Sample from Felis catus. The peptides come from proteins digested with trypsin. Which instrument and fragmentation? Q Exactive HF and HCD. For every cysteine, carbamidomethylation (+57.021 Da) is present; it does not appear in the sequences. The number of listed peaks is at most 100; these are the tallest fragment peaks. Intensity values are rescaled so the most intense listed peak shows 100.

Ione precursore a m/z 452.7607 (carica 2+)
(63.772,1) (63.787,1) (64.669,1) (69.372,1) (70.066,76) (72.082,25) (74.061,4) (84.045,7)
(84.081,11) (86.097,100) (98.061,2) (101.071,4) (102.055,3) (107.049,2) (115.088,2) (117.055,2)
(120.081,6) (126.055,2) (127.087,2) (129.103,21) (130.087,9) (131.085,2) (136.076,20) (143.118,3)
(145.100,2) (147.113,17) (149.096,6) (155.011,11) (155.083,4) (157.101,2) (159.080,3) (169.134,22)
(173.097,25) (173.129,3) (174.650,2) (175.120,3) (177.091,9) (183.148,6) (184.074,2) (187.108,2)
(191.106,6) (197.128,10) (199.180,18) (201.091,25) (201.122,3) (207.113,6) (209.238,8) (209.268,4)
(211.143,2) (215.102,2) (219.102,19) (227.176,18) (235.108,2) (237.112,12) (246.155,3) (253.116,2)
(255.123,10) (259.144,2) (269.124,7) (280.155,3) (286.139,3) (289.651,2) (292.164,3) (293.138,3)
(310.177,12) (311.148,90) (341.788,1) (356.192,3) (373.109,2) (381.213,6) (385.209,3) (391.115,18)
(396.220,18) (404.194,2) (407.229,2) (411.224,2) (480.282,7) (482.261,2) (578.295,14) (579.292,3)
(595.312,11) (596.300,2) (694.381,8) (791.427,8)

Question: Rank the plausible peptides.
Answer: LPVDVAYK
P(correct): 99%

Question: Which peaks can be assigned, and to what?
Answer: [(147.113, "y(1)+"), (310.177, "y(2)+"), (381.213, "y(3)+"), (480.282, "y(4)+"), (595.312, "y(5)+"), (694.381, "y(6)+"), (791.427, "y(7)+"), (396.220, "y(7)++"), (211.143, "b(2)+"), (129.103, "y(1)-H2O+"), (130.087, "y(1)-NH3+"), (292.164, "y(2)-H2O+"), (407.229, "b(4)-H2O+"), (183.148, "a(2)+"), (169.134, "internal PV-CO"), (187.108, "internal VD-CO"), (197.128, "internal PV"), (207.113, "internal AY-CO"), (215.102, "internal VD"), (235.108, "internal AY"), (286.139, "internal DVA"), (385.209, "internal VDVA"), (411.224, "internal PVDV"), (482.261, "internal PVDVA"), (70.066, "imm(P)"), (72.082, "imm(V)"), (84.081, "imm(K-NH3)"), (86.097, "imm(L/I)"), (136.076, "imm(Y)")]

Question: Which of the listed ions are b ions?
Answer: b2.

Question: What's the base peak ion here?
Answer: m/z 86.097 represents imm(L/I), namely the immonium ion of leucine or isoleucine.

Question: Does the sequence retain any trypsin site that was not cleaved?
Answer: Missed sites: 0.